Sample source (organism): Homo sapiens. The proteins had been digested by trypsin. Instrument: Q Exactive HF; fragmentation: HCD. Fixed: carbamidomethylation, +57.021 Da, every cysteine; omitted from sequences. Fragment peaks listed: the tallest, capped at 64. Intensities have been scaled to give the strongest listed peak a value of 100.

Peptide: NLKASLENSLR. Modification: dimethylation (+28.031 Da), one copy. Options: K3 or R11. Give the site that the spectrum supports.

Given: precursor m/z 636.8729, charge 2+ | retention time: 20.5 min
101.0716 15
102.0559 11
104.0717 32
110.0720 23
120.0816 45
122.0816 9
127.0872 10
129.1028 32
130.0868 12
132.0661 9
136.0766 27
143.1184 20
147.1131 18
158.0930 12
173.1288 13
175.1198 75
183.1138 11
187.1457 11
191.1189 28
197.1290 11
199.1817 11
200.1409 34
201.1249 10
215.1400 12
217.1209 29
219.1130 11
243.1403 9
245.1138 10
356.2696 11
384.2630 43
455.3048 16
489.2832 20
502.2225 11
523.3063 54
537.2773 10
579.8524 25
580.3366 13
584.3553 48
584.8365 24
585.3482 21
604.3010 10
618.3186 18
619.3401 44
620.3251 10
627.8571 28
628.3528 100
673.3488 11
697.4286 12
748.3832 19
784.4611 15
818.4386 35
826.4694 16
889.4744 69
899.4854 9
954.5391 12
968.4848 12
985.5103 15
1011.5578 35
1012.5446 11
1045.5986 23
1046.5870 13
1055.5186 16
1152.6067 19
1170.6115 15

On the basis of y1+ at 175.1198, b3+ at 384.2630 and y8+ at 889.4744, the site that fits is K3, not R11. The position is K3, as in NLK(me2)ASLENSLR.

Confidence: highly likely
Peak identities: 102.0559: imm E, 158.0930: y1-NH3+, 173.1288: int. SL-CO, 175.1198: y1+, 183.1138: int. SL-H2O, 200.1409: a2+, 201.1249: int. SL, 356.2696: a3+, 384.2630: b3+, 455.3048: b4+, 489.2832: y4+, 523.3063: y9++, 579.8524: y10++, 618.3186: y5+, 627.8571: p-H2O++, 628.3528: p-NH3++, 784.4611: b7+, 818.4386: y7+, 889.4744: y8+, 1045.5986: y9+